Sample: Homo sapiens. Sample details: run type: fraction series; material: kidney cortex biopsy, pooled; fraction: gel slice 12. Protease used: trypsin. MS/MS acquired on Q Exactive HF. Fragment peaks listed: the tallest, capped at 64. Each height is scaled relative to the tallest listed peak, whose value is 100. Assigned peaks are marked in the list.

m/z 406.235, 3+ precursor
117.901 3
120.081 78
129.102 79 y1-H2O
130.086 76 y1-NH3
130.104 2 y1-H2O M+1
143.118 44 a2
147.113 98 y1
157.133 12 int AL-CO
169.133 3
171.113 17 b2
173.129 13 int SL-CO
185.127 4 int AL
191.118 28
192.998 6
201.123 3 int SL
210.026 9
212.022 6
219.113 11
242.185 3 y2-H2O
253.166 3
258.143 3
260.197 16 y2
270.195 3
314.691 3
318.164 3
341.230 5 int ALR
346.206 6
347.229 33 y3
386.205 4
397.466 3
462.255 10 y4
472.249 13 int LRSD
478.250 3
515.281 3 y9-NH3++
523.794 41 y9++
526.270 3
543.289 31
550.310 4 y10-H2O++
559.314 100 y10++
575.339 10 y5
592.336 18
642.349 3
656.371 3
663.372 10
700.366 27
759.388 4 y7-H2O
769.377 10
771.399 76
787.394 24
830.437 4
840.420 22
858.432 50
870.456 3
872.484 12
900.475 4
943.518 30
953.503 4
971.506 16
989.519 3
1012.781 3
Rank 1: VALRSDLDSLK
Match confidence: 99%
Modified residues: none | Chemical formula: C52H93N15O18 | Protein match: Triokinase/FMN cyclase (TKFC, Q3LXA3) | Neutral mass: 1215.683 Da | Order not fixed by the main ion series: L3-D6